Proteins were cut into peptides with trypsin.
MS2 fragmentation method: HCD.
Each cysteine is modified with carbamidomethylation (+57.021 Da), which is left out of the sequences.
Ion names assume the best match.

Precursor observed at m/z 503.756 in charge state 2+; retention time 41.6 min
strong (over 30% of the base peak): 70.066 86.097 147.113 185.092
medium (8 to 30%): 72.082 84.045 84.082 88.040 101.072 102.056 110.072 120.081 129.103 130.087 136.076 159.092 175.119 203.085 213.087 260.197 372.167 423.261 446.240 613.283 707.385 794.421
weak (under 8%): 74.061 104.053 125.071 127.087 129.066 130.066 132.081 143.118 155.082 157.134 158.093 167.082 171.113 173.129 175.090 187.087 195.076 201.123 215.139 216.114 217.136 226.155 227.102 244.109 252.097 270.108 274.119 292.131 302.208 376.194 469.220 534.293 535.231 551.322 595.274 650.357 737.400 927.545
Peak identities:
- imm. P, 70.066
- imm. Q-NH3, 84.045
- imm. K-NH3, 84.082
- imm. L/I, 86.097
- a1, 88.040
- imm. Q, 101.072
- internal PG-CO, 127.087
- y1-H2O, 129.103
- y1-NH3, 130.087
- imm. Y, 136.076
- y1, 147.113
- internal PG, 155.082
- imm. W, 159.092
- a2, 185.092
- b2-H2O, 195.076
- b2, 213.087
- internal GW-CO, 216.114
- internal GW, 244.109
- b3-H2O, 252.097
- y2, 260.197
- b3, 270.108
- internal QY, 292.131
- internal GWQ, 372.167
- y3, 423.261
- y7++, 446.240
- internal PGWQ, 469.220
- y4-NH3, 534.293
- internal GWQY, 535.231
- y4, 551.322
- y5, 737.400
- y6, 794.421
Top hit: DPGWQYLK, 99%
Modified residues: none; Calculated mass: 1005.4920 Da; Share of listed intensity explained: 69%; Bonds covered: 7 of 7; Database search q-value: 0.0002; Observed mass: 1005.497 Da; Residues the ladder does not order: none